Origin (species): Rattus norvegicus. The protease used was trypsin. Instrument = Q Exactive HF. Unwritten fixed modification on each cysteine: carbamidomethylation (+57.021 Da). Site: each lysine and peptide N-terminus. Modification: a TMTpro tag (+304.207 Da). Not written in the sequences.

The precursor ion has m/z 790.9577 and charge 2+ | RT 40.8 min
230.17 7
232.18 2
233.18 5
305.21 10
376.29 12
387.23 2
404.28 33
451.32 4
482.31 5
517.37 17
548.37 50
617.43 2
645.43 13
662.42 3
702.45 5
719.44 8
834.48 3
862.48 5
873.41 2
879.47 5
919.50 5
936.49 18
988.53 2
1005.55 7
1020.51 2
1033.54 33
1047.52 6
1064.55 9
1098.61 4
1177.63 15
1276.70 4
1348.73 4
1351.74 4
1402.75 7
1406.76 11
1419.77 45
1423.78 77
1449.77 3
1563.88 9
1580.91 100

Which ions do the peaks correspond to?
y1+ +K at 451.32 | y2+ +P at 548.37 | y3+ +N at 662.42 | y4+ +G at 719.44 | y5+ +C at 879.47 | y6+ +G at 936.49 | y7+ +Q at 1064.55 | y8+ +I at 1177.63 | b1+ +V at 404.28 | b2+ +I at 517.37 | b3+ +Q at 645.43 | b4+ +G at 702.45 | b5+ +C at 862.48 | b6+ +G at 919.50 | b7+ +N at 1033.54 | y7-NH3+ at 1047.52 | a1+ at 376.29 | a3+ at 617.43 | a5+ at 834.48 | a7+ at 1005.55 | prec+ at 1580.91 | tag ion at 305.21

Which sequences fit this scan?
VIQGCGNPK
Posterior probability: 0.99

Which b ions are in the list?
b1, b2, b3, b4, b5, b6 and b7.

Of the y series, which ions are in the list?
y1, y2, y3, y4, y5, y6, y7 and y8.

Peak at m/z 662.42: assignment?
It is y3+ at m/z 662.42: the last 3 residues (NPK), charge 1+.

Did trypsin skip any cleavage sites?
Missed sites: 0.